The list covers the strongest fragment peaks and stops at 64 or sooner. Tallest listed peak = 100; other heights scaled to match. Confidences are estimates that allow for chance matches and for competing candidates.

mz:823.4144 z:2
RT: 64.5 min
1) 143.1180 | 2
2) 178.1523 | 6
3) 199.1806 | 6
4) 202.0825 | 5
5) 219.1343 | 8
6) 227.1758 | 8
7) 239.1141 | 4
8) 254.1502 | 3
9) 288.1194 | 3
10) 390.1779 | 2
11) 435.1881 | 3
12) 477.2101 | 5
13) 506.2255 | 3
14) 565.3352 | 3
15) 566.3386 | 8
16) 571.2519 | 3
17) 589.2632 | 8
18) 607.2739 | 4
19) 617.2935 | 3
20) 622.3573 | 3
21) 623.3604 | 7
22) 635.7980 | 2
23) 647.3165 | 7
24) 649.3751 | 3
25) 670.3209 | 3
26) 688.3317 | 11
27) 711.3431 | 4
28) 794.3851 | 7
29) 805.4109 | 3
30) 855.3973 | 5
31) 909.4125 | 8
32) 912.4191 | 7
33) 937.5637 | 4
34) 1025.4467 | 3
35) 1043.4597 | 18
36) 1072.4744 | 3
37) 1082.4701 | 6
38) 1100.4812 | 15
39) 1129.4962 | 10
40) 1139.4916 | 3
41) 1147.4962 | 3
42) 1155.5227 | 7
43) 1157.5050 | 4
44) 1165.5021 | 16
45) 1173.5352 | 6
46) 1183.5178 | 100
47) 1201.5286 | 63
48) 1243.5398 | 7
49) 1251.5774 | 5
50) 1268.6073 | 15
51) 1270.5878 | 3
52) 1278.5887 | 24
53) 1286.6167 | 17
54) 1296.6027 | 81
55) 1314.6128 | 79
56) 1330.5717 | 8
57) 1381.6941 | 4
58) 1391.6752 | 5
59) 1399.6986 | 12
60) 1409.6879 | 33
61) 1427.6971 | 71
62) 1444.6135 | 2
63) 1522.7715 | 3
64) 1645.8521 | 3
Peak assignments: {"y2 +IS": 219.1343, "b2 +TH": 239.1141, "b8": 711.3431, "b10 +GS": 855.3973, "b11 +G": 912.4191, "b12 +M": 1043.4597, "b13 +G": 1100.4812, "b14 +T": 1201.5286, "b15 +L": 1314.6128, "b16 +L": 1427.6971, "b12-H2O": 1025.4467, "b13-H2O": 1082.4701, "b14-H2O": 1183.5178, "b15-H2O": 1296.6027, "b16-H2O": 1409.6879, "b17-H2O": 1522.7715, "a14": 1173.5352, "a15": 1286.6167, "a16": 1399.6986, "int LL-CO": 199.1806, "int GSG": 202.0825, "int LL": 227.1758}
Best match: THSLGGGTGSGMGTLLIS
Conf.: 50%
Other possibilities: THSLGGGTGSGMGTLLLS - 50%
The sequence fits with Ile and with Leu.

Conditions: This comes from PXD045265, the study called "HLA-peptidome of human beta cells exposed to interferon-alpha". Taxonomy: Homo sapiens. Experimental condition: strain: ECN90 beta-cell line; material: pancreatic beta cells; treatment: interferon-alpha; fraction: odd HPLC fractions pool. Which protease was used? None; the peptides were measured undigested. The spectra were recorded on Q Exactive HF.